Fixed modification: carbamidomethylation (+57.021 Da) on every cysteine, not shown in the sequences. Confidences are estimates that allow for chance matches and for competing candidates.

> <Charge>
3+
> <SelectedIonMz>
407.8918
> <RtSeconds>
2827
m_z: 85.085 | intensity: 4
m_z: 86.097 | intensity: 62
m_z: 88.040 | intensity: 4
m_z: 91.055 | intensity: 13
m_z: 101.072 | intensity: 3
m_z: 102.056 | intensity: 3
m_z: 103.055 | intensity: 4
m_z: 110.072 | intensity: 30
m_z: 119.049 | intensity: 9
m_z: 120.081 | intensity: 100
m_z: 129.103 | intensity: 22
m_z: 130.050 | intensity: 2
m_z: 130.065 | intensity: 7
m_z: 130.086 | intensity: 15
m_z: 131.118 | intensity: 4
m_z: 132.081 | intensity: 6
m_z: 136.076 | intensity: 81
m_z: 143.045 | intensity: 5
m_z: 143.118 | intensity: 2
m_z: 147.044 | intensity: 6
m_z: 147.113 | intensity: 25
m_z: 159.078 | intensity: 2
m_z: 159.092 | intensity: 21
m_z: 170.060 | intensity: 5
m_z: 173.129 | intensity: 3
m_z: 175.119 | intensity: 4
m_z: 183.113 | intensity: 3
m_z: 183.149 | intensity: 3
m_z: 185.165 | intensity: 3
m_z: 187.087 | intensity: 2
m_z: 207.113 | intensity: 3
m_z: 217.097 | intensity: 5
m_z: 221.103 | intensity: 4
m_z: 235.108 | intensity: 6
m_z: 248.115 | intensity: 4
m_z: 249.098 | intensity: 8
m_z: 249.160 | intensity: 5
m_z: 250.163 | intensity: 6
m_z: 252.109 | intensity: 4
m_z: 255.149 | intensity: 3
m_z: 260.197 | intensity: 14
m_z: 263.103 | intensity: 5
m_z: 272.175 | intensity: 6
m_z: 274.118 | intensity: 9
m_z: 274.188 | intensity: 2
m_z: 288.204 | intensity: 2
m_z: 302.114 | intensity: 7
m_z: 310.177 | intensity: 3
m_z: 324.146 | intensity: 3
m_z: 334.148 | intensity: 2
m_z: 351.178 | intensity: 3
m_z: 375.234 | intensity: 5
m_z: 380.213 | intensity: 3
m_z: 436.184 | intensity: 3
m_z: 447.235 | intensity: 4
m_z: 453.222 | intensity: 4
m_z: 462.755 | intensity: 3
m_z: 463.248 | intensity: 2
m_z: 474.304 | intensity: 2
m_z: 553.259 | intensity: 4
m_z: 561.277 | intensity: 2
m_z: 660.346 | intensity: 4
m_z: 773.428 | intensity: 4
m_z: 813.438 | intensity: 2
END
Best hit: PLDGIDHVSIR (speculative, 30%)
Peak annotations: 86.097 is immonium L/I, 88.040 is immonium D, 110.072 is immonium H, 175.119 is y1, 183.149 is a2, 288.204 is y2, 375.234 is y3, 474.304 is y4

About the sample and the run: Digested with trypsin. Tandem mass spectra were obtained by HCD.